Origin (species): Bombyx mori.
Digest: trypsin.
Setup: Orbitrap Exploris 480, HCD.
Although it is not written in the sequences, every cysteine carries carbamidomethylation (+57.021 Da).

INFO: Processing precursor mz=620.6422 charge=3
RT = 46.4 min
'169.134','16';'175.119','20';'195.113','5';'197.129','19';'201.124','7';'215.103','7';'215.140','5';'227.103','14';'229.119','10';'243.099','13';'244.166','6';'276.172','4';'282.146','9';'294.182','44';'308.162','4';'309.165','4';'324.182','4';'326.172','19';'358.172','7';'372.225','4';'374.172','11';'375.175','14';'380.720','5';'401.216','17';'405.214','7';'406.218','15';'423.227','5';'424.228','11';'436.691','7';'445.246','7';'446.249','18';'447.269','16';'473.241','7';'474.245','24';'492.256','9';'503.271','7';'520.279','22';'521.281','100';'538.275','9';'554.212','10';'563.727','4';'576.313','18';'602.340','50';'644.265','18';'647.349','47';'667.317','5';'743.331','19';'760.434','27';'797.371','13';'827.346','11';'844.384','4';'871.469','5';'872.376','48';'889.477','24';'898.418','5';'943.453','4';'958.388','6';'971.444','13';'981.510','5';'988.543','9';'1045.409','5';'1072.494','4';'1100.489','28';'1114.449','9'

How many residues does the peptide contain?
It contains 17 residues.

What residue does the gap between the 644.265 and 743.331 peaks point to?
Spacing 99.066 -> valine (V), residue mass 99.068.

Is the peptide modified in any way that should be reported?
Negative.

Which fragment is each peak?
b8 872.38, y6 647.35, b10 1100.49, y7 760.43, y8 889.48, y1 175.12, b7 743.33, y5 576.31, b6 644.27, y4 447.27, b9 971.44, y9 988.54, y8(2+) 445.25, b8(2+) 436.69, y7(2+) 380.72, y8-H2O 871.47, y6(2+) 324.18, a9 943.45, a8 844.38, a10 1072.49

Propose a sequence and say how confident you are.
GERGDEVEVEIAESGKR
Chance of being right: 0.99

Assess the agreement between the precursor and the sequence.
The computed m/z is 620.6413; the error is therefore +1.4 ppm.

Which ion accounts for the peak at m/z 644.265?
m/z 644.265 is due to b6, that is, the first 6 residues (GERGDE), charge 1+.

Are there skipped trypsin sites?
The chain stayed uncut after R3 and K16, which makes 2.

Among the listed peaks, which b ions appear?
b6, b7, b8, b9 and b10.